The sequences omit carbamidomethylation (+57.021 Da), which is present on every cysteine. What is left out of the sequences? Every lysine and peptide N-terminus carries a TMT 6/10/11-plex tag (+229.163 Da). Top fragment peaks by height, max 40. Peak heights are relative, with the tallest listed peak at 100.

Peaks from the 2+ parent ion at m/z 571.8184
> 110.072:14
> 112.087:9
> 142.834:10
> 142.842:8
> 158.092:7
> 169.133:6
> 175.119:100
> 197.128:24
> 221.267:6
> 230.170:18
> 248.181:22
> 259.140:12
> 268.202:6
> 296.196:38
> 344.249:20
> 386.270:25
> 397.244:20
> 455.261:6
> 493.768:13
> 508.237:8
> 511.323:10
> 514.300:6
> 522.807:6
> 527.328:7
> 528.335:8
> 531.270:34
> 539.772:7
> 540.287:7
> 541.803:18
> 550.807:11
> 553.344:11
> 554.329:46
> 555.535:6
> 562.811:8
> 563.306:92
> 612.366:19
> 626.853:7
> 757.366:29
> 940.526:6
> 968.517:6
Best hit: RPEPGAMR (confidence 80%)
Annotation: 112.087 is imm(R-NH3), 158.092 is y1-NH3, 175.119 is y1, 230.170 is cleaved tag, 386.270 is b1, 531.270 is y5, 562.811 is parent-H2O(2+), 563.306 is parent-NH3(2+), 612.366 is b3, 757.366 is y7, 940.526 is a7, 968.517 is b7

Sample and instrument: The sample is from Oceanidesulfovibrio marinus. Conditions of this sample: run type: fraction series; strain: CS1; material: cells. The digest was prepared with trypsin. Which instrument and fragmentation? Q Exactive Plus and HCD.